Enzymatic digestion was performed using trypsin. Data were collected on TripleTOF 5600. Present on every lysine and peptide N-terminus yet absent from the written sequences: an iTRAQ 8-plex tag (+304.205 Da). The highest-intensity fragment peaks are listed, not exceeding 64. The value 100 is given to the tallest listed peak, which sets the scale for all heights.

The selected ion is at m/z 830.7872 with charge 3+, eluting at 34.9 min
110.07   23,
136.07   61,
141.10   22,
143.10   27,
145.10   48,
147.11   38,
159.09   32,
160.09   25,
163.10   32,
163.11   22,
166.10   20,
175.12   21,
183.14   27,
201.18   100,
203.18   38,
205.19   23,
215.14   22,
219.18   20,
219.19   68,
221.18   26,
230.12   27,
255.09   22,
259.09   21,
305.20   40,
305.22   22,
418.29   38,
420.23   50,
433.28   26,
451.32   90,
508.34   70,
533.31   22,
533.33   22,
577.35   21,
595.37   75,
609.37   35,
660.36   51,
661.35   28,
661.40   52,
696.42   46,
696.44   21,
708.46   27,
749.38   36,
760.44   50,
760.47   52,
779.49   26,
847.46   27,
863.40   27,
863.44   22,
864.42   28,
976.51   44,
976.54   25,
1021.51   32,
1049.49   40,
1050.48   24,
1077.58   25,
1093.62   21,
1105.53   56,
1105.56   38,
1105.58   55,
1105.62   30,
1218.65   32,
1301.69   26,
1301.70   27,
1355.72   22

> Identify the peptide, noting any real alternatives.
DLQVSEEITQYTALSGK (0.99)

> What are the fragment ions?
451.32  y(1)+
595.37  y(3)+
508.34  y(2)+
136.07  Y immonium
420.23  b(1)+
760.44  b(4)+
976.51  b(6)+
1105.56  b(7)+
1218.65  b(8)+
708.46  y(4)+
779.49  y(5)+
1301.69  b(9)-H2O+
577.35  y(3)-H2O+

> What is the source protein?
Twitching motility protein PilT (TEU_08705, A0A097QVB1), residues 891 to 907.

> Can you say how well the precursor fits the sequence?
Calculation gives m/z 830.7898, hence an error of -3.1 ppm.

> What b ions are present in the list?
b1, b4, b6, b7 and b8.

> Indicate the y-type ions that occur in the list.
y1, y2, y3, y4 and y5.